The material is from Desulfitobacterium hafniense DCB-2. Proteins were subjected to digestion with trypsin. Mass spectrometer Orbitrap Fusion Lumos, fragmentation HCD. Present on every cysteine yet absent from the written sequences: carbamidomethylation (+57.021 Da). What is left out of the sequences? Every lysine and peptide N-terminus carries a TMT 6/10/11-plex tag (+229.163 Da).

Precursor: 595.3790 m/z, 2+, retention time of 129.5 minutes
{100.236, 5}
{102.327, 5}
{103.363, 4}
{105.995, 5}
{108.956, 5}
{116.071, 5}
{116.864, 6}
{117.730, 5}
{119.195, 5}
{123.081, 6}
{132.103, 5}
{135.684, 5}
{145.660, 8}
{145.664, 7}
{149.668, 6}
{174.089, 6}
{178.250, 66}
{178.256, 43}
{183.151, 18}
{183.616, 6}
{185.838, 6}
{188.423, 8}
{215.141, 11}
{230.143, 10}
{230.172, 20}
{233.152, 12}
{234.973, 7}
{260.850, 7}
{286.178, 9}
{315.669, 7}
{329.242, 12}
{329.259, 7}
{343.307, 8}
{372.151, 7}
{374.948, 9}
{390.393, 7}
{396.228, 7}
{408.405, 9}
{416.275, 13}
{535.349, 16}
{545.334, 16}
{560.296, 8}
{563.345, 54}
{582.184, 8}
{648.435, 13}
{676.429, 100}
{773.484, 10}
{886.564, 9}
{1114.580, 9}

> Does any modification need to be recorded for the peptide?
Negative.

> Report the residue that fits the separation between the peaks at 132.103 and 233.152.
The observed gap, 101.049, agrees with the residue mass of threonine (T), 101.048.

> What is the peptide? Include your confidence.
1. VSFLPLATL (99%)

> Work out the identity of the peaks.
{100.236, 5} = unknown
{102.327, 5} = unknown
{103.363, 4} = unknown
{105.995, 5} = unknown
{108.956, 5} = unknown
{116.071, 5} = unknown
{116.864, 6} = unknown
{117.730, 5} = unknown
{119.195, 5} = unknown
{123.081, 6} = unknown
{132.103, 5} = y1
{135.684, 5} = unknown
{145.660, 8} = unknown
{145.664, 7} = unknown
{149.668, 6} = unknown
{174.089, 6} = unknown
{178.250, 66} = unknown
{178.256, 43} = unknown
{183.151, 18} = unknown
{183.616, 6} = unknown
{185.838, 6} = unknown
{188.423, 8} = unknown
{215.141, 11} = y2-H2O
{230.143, 10} = unknown
{230.172, 20} = cleaved tag
{233.152, 12} = y2
{234.973, 7} = unknown
{260.850, 7} = unknown
{286.178, 9} = y3-H2O
{315.669, 7} = unknown
{329.242, 12} = b1
{329.259, 7} = unknown
{343.307, 8} = unknown
{372.151, 7} = unknown
{374.948, 9} = unknown
{390.393, 7} = unknown
{396.228, 7} = unknown
{408.405, 9} = unknown
{416.275, 13} = b2
{535.349, 16} = a3
{545.334, 16} = b3-H2O
{560.296, 8} = unknown
{563.345, 54} = b3
{582.184, 8} = unknown
{648.435, 13} = a4
{676.429, 100} = b4
{773.484, 10} = b5
{886.564, 9} = b6
{1114.580, 9} = unknown

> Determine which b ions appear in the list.
b1, b2, b3, b4, b5 and b6.